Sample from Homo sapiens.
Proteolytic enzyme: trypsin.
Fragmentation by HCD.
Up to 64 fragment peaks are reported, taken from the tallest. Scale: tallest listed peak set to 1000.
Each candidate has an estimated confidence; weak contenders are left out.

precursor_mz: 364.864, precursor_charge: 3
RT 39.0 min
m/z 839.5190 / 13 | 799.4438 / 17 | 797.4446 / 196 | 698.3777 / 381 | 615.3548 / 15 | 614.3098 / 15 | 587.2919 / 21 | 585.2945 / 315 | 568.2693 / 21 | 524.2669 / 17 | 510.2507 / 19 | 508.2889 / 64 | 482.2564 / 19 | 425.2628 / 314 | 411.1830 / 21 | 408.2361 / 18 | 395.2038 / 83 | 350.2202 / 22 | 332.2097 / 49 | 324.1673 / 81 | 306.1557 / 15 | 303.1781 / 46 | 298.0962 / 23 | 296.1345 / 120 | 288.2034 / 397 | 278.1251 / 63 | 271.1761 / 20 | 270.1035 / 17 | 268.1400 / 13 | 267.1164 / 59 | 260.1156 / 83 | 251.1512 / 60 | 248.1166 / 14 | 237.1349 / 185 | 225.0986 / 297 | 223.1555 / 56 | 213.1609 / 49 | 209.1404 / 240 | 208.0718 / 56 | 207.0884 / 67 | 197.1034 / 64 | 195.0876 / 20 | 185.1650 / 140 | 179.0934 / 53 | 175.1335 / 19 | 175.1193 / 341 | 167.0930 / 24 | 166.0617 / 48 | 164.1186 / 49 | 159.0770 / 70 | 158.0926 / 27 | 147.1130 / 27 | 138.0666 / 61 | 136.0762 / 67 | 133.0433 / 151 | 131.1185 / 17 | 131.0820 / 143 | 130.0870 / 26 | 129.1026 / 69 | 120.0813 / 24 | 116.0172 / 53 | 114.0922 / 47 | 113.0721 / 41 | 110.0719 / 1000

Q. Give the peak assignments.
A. 175.1193: y1; 288.2034: y2; 425.2628: y3; 585.2945: y4; 698.3777: y5; 797.4446: y6; 159.0770: b2; 296.1345: b3; 395.2038: b4; 508.2889: b5; 158.0926: y1-NH3; 271.1761: y2-NH3; 408.2361: y3-NH3; 568.2693: y4-NH3; 278.1251: b3-H2O; 131.0820: a2; 268.1400: a3; 185.1650: int VL-CO; 197.1034: int SH-CO; 207.0884: int SH-H2O; 209.1404: int HV-CO; 213.1609: int VL; 223.1555: int HI-CO; 225.0986: int SH; 237.1349: int HV; 251.1512: int HI; 270.1035: int C(cam)H-CO; 298.0962: int C(cam)H; 306.1557: int SHV-H2O; 324.1673: int SHV; 350.2202: int HVL; 411.1830: int LC(cam)H; 510.2507: int HVLC(cam); 524.2669: int LC(cam)HI; 110.0719: imm. H; 133.0433: imm. C(cam)

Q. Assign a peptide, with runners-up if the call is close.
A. ASHVLC(cam)HIR
ID confidence: 0.99

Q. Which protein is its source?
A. Kelch-like protein 26 (KLHL26, Q53HC5), residues 244 to 252.

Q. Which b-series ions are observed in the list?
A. b2, b3, b4 and b5.

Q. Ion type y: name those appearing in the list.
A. y1, y2, y3, y4, y5 and y6.

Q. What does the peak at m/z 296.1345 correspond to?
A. Assignment for m/z 296.1345: b3, i.e. the first 3 residues (ASH), charge 1+.